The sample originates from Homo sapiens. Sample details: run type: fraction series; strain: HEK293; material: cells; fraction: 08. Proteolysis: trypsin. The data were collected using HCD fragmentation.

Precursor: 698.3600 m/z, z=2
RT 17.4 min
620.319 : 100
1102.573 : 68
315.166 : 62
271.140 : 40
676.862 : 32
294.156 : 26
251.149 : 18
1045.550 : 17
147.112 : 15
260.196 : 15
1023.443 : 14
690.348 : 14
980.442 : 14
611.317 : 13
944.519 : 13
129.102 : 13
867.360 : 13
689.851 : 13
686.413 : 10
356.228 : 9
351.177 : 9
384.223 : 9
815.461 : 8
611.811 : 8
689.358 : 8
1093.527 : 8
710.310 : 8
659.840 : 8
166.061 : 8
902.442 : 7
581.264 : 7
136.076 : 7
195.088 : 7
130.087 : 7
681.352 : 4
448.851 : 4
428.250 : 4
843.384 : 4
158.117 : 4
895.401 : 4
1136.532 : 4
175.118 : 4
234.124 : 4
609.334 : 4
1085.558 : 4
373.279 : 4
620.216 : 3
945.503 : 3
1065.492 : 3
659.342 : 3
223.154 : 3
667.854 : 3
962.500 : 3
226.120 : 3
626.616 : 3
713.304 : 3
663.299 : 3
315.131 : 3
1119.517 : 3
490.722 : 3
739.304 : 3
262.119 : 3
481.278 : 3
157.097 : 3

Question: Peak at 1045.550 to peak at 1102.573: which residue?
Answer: The interval measures 57.023 and matches glycine (G), residue mass 57.021.

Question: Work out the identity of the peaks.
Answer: 147.112 [y1], 260.196 [y2], 373.279 [y3], 686.413 [y6], 815.461 [y7], 1045.550 [y9], 1102.573 [y10], 620.319 [y11 2+], 157.097 [b1], 294.156 [b2], 351.177 [b3], 581.264 [b5], 710.310 [b6], 1023.443 [b9], 1136.532 [b10], 130.087 [y1-NH3], 611.317 [y11-H2O 2+], 611.811 [y11-NH3 2+], 129.102 [a1], 689.358 [p-H2O 2+], 689.851 [p-NH3 2+], 195.088 [int. HG], 315.131 [int. EGQ], 690.348 [p-NH3 2+ isotope]

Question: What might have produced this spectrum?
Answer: [+43.0058]-IHGTEEGQQILK
Est. probability: 90%

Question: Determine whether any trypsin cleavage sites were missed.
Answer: Count: 0.